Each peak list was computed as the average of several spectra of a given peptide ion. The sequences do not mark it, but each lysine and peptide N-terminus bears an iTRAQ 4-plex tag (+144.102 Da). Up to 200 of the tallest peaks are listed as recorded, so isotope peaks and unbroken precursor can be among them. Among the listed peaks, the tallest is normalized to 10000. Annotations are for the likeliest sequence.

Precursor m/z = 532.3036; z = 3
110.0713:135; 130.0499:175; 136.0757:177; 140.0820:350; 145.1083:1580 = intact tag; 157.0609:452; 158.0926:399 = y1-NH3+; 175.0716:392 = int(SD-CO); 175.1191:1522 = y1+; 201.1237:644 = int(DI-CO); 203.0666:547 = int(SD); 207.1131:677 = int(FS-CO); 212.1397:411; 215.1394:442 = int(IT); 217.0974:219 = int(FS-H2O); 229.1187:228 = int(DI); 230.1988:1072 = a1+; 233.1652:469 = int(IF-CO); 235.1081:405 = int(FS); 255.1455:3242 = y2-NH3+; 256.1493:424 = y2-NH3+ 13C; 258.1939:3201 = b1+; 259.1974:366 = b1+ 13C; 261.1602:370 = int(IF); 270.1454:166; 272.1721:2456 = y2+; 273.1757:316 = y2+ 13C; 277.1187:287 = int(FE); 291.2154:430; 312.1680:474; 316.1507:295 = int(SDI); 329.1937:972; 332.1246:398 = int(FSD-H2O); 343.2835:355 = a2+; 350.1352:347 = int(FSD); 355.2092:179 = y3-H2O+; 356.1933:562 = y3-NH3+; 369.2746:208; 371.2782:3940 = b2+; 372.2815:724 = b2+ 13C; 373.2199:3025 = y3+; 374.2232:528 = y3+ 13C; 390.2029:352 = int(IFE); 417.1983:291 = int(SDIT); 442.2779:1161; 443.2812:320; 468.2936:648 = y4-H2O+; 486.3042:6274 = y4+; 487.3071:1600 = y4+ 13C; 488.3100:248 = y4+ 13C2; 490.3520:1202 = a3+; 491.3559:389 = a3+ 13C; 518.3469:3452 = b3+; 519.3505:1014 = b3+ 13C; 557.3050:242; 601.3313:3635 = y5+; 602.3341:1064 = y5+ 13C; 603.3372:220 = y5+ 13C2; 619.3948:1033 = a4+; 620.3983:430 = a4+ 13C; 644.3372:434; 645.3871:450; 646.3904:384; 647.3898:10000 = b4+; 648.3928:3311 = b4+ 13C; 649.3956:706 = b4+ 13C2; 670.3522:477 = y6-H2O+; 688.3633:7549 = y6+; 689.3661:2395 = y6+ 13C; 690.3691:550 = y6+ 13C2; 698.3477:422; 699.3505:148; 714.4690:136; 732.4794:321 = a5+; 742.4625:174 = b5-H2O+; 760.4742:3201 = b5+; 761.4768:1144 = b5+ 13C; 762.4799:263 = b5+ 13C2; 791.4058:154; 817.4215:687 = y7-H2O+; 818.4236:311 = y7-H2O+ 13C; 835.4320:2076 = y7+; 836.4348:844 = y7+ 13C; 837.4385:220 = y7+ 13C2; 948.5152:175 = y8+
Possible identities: {"IIFELFSDITPR": 0.99}
Mods: only the fixed ones; Elemental formula: C73[13C]3H119N16[15N]O20; Bond coverage: 11 of 11

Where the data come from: Sample source (organism): Plasmodium falciparum. Fragmented by HCD.